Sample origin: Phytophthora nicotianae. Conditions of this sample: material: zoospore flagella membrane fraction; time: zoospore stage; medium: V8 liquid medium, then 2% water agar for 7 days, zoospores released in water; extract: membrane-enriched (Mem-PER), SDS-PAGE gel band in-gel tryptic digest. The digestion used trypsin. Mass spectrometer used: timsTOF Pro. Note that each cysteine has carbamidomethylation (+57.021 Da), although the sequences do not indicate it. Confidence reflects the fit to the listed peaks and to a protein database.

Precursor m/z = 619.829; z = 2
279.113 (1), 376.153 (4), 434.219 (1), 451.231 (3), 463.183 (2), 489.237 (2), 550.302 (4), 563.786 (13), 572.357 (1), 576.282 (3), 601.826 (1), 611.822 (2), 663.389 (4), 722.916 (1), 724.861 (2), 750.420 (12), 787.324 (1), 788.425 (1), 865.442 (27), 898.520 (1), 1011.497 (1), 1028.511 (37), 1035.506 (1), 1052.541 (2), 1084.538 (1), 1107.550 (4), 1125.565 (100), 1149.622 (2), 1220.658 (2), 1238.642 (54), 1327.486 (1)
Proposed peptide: IPYDSLVFER, high
Modified residues: none
Chemical formula: C58H87N13O17
Explained intensity: 87%
Bond coverage: 7 of 9
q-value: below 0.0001
Observed mass: 1237.643 Da
Peak assignments:
m/z 451.231: y3
m/z 550.302: y4
m/z 663.389: y5
m/z 750.420: y6
m/z 865.442: y7
m/z 1028.511: y8
m/z 1125.565: y9
m/z 489.237: b4
m/z 788.425: b7
m/z 1107.550: y9-H2O
m/z 1238.642: p
m/z 376.153: internal PYD
m/z 463.183: internal PYDS